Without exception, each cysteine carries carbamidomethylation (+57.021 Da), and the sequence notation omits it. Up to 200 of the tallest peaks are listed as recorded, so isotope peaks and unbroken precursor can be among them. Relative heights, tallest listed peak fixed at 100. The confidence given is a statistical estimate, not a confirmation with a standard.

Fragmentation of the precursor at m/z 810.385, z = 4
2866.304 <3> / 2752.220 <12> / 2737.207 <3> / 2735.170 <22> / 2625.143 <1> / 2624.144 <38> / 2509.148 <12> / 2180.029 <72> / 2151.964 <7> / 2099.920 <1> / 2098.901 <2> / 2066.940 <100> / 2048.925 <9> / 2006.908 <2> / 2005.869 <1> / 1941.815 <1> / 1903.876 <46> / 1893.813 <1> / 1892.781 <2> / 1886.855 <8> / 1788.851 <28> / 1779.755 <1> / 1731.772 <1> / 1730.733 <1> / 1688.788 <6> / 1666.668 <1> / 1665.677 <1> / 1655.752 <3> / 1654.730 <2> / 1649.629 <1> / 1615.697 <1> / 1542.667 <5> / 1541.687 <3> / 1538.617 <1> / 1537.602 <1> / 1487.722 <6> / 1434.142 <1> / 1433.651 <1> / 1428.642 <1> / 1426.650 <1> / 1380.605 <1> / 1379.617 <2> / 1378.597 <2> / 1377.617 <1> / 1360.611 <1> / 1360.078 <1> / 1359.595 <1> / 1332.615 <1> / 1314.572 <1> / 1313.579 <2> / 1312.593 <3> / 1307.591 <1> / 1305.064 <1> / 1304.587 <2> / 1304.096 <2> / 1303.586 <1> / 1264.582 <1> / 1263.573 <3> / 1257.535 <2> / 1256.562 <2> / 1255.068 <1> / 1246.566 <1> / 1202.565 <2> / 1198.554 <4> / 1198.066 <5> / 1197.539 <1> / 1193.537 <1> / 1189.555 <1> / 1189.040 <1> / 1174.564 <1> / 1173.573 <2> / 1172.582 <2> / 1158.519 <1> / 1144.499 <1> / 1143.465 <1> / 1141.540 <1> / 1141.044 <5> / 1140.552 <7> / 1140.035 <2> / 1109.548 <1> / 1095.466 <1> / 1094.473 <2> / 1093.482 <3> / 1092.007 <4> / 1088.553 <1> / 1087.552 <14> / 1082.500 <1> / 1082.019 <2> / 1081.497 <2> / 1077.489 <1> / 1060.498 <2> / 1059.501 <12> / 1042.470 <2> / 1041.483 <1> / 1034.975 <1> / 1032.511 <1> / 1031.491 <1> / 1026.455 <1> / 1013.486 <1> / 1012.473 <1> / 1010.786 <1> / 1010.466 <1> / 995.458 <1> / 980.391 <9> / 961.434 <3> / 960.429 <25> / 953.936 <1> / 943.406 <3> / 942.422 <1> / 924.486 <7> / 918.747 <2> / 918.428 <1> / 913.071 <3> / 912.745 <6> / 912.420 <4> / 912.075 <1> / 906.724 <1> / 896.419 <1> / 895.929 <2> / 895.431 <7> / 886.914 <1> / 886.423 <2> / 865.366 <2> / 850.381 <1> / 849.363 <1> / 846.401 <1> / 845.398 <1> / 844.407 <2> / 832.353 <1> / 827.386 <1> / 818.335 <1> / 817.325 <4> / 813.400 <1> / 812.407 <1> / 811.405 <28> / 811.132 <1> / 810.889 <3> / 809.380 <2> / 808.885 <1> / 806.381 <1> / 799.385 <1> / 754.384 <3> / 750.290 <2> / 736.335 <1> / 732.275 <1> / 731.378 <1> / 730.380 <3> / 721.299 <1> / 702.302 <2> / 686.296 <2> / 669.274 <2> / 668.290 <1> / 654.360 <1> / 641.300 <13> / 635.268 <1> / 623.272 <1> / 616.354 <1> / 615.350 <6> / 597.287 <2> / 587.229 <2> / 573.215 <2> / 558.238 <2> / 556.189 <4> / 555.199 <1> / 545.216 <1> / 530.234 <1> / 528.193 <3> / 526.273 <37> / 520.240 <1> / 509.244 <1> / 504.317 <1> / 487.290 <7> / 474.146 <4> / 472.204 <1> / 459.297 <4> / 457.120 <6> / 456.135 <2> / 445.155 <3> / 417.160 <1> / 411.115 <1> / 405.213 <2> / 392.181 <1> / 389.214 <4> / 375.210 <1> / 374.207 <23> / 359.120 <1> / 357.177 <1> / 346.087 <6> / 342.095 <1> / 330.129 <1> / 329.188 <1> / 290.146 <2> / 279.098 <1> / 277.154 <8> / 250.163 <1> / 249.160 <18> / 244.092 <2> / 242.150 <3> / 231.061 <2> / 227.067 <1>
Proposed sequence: PIYLQDDDVLYDTAEREDYLGLDHVDR (confident, 99%)
Modified residues: none | Chemical formula: C142H212N36O51 | Calculated mass: 3237.5102 Da | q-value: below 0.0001 | Protein match: ubiquitinyl hydrolase 1 (SMACR_02643, A0A8S9A397) | Taxon: Sordaria macrospora | Observed mass: 3237.511 Da
Fragment matches:
231.06: internal DD
242.15: internal LQ
244.09: internal QD
249.16: internal IY-28
250.16: internal IY-28 isotope
277.15: internal IY
279.10: internal YD
290.15: y2
330.13: internal DDV
346.09: internal DDD
357.18: internal LQD
359.12: internal QDD
374.21: b3
375.21: b3 isotope
389.21: y3
392.18: internal LYD
405.21: internal YLQ
417.16: internal DTAE
445.16: internal DDDV
459.30: a4
472.20: internal LQDD
474.15: internal QDDD
487.29: b4
509.24: y4-17
520.24: internal YLQD
526.27: y4
615.35: b5
616.35: b5 isotope
641.30: y5
730.38: b6
731.38: b6 isotope
754.38: y6
827.39: b7-18
844.41: y14^2
845.40: b7
846.40: b7 isotope
886.42: y15-17^2
924.49: y8
942.42: b8-18
943.41: b8-17
960.43: b8
961.43: b8 isotope
1010.47: b17-17^2
1041.48: b9-18
1042.47: b9-17
1059.50: b9
1060.50: b9 isotope
1087.55: y9
1088.55: y9 isotope
1172.58: b10
1189.04: y20-17^2
1246.57: y21-17^2
1255.07: y21^2
1303.59: y22-18^2
1312.59: y22^2
1433.65: b12-17
1487.72: y12
1788.85: y15
1886.86: y16-17
1903.88: y16
2048.93: y17-18
2066.94: y17
2151.96: b18
2180.03: y18
2509.15: y21
2752.22: y23

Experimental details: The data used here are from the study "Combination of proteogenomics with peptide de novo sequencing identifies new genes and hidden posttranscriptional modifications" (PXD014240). The sample under study is from Sordaria macrospora. Conditions of this sample: strain: R19027 (wild type); genotype: wild type; genome: PRJNA391581; material: mycelium; time: 7 days; medium: BMM liquid medium; method: trypsin digestion, pH 8. Digestion: trypsin.